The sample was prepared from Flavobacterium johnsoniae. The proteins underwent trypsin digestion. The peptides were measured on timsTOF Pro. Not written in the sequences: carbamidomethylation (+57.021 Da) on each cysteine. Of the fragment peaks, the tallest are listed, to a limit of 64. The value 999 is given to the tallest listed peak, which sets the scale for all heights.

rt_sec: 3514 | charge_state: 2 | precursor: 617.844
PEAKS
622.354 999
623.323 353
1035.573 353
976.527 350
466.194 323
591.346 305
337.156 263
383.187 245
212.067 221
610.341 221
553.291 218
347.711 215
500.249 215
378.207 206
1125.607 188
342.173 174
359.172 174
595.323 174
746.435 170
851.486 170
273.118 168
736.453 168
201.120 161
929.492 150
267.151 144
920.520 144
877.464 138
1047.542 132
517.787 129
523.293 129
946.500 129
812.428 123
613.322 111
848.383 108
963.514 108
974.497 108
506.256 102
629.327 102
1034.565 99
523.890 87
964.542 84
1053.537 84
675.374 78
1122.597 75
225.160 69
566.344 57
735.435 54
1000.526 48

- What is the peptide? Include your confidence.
  ISANNIVQTFK - confident, 99%

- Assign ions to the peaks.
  {"y5": 622.35, "b5": 500.25, "y3-17": 378.21, "b6-18": 595.32, "internal SAN": 273.12, "b2": 201.12, "y9(2+)": 517.79, "y4": 523.29, "y8-17": 946.50, "b6": 613.32, "y8": 963.51, "y4-17": 506.26, "y9": 1034.57, "y6": 735.44}